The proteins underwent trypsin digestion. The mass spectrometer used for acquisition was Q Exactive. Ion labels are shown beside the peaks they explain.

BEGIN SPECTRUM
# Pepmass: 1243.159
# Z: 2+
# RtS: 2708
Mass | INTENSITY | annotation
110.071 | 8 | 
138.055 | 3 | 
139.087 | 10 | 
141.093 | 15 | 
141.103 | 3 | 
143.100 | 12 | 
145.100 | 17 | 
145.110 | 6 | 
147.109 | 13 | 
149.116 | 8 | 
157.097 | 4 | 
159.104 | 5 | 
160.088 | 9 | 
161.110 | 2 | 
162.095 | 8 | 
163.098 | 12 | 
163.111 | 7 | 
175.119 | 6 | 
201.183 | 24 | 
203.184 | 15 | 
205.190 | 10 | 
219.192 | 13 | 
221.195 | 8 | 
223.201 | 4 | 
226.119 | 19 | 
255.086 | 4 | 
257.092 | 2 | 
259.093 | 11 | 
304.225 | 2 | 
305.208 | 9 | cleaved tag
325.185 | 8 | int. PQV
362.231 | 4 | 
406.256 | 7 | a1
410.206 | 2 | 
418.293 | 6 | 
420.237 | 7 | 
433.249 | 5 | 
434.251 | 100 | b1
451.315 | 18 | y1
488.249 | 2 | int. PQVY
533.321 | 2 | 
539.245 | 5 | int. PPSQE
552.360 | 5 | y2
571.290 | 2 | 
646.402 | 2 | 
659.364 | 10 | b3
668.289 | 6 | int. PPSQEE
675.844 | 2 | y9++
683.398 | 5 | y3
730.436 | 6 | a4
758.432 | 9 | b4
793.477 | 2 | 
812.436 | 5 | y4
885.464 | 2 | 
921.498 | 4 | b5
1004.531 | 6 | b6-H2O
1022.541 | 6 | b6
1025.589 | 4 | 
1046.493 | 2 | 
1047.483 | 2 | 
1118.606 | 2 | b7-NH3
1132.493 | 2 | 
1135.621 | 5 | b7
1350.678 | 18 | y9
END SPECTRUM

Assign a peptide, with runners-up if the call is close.
(+304.21)-EPQVYTLPPSQEEMTK(+304.21) 99%

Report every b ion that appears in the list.
b1, b3, b4, b5, b6 and b7.

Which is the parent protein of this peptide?
Immunoglobulin heavy constant gamma 4 (IGHG4, P01861), residues 225 to 240.